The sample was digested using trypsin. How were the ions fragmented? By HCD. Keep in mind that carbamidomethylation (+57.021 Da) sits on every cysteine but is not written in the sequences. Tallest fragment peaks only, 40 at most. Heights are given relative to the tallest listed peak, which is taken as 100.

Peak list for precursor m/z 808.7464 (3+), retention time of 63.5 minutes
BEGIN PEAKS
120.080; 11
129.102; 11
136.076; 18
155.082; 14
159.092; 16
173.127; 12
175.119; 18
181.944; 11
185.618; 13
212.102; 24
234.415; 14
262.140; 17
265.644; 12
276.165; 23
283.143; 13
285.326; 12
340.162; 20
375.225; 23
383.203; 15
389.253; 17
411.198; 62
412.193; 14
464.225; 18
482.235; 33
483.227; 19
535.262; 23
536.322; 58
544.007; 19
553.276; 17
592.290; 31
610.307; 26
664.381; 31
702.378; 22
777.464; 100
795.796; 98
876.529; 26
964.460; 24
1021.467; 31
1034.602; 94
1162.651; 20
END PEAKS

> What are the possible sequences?
AGGPGAAAGPGEAGPGSGAGTVLQFLTR
Estimated confidence: 99%

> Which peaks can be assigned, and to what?
175.12 = y1 | 276.17 = y2 | 389.25 = y3 | 536.32 = y4 | 664.38 = y5 | 777.46 = y6 | 876.53 = y7 | 1034.60 = y9 | 1162.65 = y11 | 702.38 = y14^2+ | 283.14 = b4 | 340.16 = b5 | 411.20 = b6 | 482.24 = b7 | 553.28 = b8 | 964.46 = b13 | 1021.47 = b14 | 464.23 = b7-H2O | 535.26 = b8-H2O | 592.29 = b9-H2O | 383.20 = a6 | 155.08 = int. GP | 212.10 = int. GGP | 120.08 = immonium F

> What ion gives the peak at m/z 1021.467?
The m/z 1021.467 peak is b14, meaning the first 14 residues (AGGPGAAAGPGEAG), charge 1+.

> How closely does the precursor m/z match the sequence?
Calc. m/z 808.7471, error -0.8 ppm.